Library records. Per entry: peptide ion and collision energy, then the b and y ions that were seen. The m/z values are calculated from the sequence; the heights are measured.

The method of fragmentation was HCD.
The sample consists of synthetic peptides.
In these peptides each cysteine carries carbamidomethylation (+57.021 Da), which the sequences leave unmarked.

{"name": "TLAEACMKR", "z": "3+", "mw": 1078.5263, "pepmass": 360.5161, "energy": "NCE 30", "mz": [175.119,215.139,297.646,303.214,333.165,397.686,433.205,434.254,489.747,594.285,665.322,794.365,865.402], "intensity": [360,130,210,160,460,160,330,330,20,470,999,220,70], "annotation": ["y1","b2","y4^2","y2","y5^2","y6^2","y7^2","y3","y8^2","y4","y5","y6","y7"]}

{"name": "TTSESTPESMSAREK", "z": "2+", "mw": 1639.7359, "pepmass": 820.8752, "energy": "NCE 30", "mz": [203.103,419.177,432.257,517.750,568.274,590.326,607.257,611.790,676.312,719.828,721.366,770.351,808.398,937.441,1034.494,1135.541,1222.573,1351.616,1438.648], "intensity": [90,60,20,80,60,80,10,60,50,250,40,70,90,30,999,160,220,40,70], "annotation": ["b2","b4","y3","y9^2","y10^2","y5","b6","y11^2","y12^2","y13^2","y6","y14^2","y7","y8","y9","y10","y11","y12","y13"]}

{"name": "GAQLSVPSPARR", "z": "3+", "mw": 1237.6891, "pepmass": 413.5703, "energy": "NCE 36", "mz": [129.066,175.119,250.159,257.124,293.675,342.201,370.208,391.735,402.257,435.251,491.793,499.310,555.823,586.342,683.395,869.495], "intensity": [260,410,230,130,80,999,20,120,20,270,200,170,30,110,350,30], "annotation": ["b2","y1","y4^2","b3","y5^2","y6^2","b4","y7^2","y3","y8^2","y9^2","y4","y10^2","y5","y6","y8"]}

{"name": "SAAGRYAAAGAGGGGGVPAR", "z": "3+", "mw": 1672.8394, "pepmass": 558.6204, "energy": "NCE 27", "mz": [159.076,172.108,175.119,230.114,278.664,307.174,335.685,339.172,343.209,364.196,374.690,399.714,410.209,428.225,438.720,442.277,463.744,474.238,499.299,502.749,531.260,556.320,559.771,588.281,613.342,616.792,666.326,670.363,677.337,722.874,727.385,748.374,758.392,798.422,819.411,855.443,876.432,926.480,947.469,1004.491,1061.512,1232.577], "intensity": [100,30,40,30,10,50,20,20,719,130,60,70,80,70,360,90,30,130,250,110,70,400,50,40,519,50,30,589,100,70,999,220,200,90,280,150,450,20,330,110,30,20], "annotation": ["b2","y3^2","y1","b3","y6^2","y7^2","y8^2","b7^2","y3","y9^2","b8^2","y10^2","b9^2","y11^2","b10^2","y4","y12^2","b11^2","y5","b12^2","b13^2","y6","b14^2","b15^2","y7","b16^2","b17^2","y8","b7","y17^2","y9","b8","y18^2","y10","b9","y11","b10","y12","b11","b12","b13","b16"]}

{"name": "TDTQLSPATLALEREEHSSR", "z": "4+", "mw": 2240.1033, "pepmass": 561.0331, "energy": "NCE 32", "mz": [175.119,217.082,318.130,349.183,405.202,442.897,446.188,450.718,476.579,486.242,500.258,515.239,532.609,559.272,561.620,571.781,607.300,615.284,646.304,663.842,714.365,749.884,798.410,814.394,841.926,898.469], "intensity": [60,370,60,60,60,40,70,80,30,60,30,100,699,90,220,350,999,40,90,450,829,579,909,30,470,290], "annotation": ["y1","b2","b3","y3","y10^3","y11^3","b4","y7^2","y12^3","y4","y13^3","y8^2","y14^3","b5","y15^3","y9^2","y10^2","y5","b6","y11^2","y12^2","y13^2","y14^2","b8","y15^2","y16^2"]}

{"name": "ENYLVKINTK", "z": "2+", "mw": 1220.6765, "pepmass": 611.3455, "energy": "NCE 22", "mz": [147.113,244.093,248.160,362.203,407.156,408.271,475.287,489.803,520.240,546.824,603.382,619.309,702.451,747.404,815.535,860.488,974.531,978.598,1075.578], "intensity": [190,609,180,300,679,40,380,669,360,599,879,330,999,30,609,130,90,350,90], "annotation": ["y1","b2","y2","y3","b3","y7^2","y4","y8^2","b4","y9^2","y5","b5","y6","b6","y7","b7","b8","y8","b9"]}

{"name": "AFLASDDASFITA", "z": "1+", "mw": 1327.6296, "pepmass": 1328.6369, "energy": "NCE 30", "mz": [191.103,219.113,332.197,403.234,490.266,605.293,720.320,791.357,878.389,1025.457,1138.542], "intensity": [89,200,266,843,511,222,999,621,666,244,111], "annotation": ["y2","b2","b3","b4","b5","b6","b7","b8","b9","b10","b11"]}

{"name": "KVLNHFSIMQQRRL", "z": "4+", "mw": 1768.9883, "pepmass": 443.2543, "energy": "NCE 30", "mz": [132.102,228.171,296.682,370.216,393.554,413.732,416.235,439.240,455.298,472.777,477.254,514.949,516.293,547.972,589.827,592.357,658.356,700.421,715.378,771.920], "intensity": [110,10,80,20,20,20,60,999,20,120,170,310,949,470,569,90,110,10,170,20], "annotation": ["y1","b2","b5^2","b6^2","y9^3","b7^2","y6^2","y10^3","b4","y7^2","y11^3","y12^3","y8^2","y13^3","y9^2","b5","y10^2","y5","y11^2","y12^2"]}

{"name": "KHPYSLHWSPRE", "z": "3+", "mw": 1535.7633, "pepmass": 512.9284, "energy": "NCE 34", "mz": [148.060,266.161,401.214,406.196,432.230,462.738,488.246,506.254,587.786,613.309,636.312,674.326,704.841,726.393,811.385,924.469,1011.501,1174.564,1271.617], "intensity": [60,180,130,220,40,30,340,130,150,10,999,569,60,20,250,50,130,50,10], "annotation": ["y1","b2","y3","y6^2","b7^2","y7^2","y4","y8^2","y9^2","b5","y10^2","y5","y11^2","b6","y6","y7","y8","y9","y10"]}

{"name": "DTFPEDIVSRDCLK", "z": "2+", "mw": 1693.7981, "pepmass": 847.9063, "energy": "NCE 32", "mz": [147.113,217.082,260.197,420.228,535.254,553.287,617.808,666.335,739.869,778.388,790.393,877.456,990.540,1105.567,1234.610,1275.585,1331.662], "intensity": [110,120,60,50,30,60,40,999,180,150,40,220,170,170,110,40,619], "annotation": ["y1","b2","y2","y3","y4","y9^2","y10^2","y11^2","y12^2","y6","y13^2","y7","y8","y9","y10","b11","y11"]}

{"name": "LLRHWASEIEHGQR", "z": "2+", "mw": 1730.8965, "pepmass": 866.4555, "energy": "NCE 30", "mz": [175.119,360.199,383.277,497.258,520.335,618.330,626.300,675.321,686.860,715.370,739.385,753.371,777.452,779.400,809.914,955.459,993.526,1026.496,1106.611,1212.576,1235.653,1349.635,1372.712,1557.792], "intensity": [465,116,558,999,70,70,46,163,70,116,302,209,70,116,70,163,232,325,93,279,581,534,93,163], "annotation": ["y1","y3","b3","y4","b4","b10^2","y5","y11^2","b11^2","b12^2","y6","y12^2","b6","b13^2","y13^2","y8","b8","y9","b9","y10","b10","y11","b11","b13"]}

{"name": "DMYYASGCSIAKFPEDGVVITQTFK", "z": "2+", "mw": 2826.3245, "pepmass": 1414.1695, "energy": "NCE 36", "mz": [147.113,247.075,294.181,395.229,410.138,523.287,573.201,624.335,644.238,731.271,737.419,788.292,804.935,836.488,948.323,992.578,996.429,1049.038,1092.554,1107.604,1209.604,1219.476,1333.700,1480.768,1494.639], "intensity": [140,300,330,430,739,280,320,999,280,150,490,90,50,340,110,490,50,90,140,70,90,60,490,160,190], "annotation": ["y1","b2","y2","y3","b3","y4","b4","y5","b5","b6","y6","b7","y14^2","y7","b8","y9","b18^2","y19^2","y20^2","y10","y22^2","b11","y12","y13","b13"]}

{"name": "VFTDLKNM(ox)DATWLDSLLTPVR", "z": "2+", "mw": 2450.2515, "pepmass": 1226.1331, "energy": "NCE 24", "mz": [371.240,472.288,785.488,995.027], "intensity": [999,500,999,999], "annotation": ["y3","y4","y7","y17^2"]}

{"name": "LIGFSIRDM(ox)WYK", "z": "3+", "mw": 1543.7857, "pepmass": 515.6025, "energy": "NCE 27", "mz": [147.113,227.175,310.176,557.771,631.305,643.291,659.816,716.358], "intensity": [20,70,10,20,30,20,999,160], "annotation": ["y1","b2","y2","y8^2","y9^2","y4","y10^2","y11^2"]}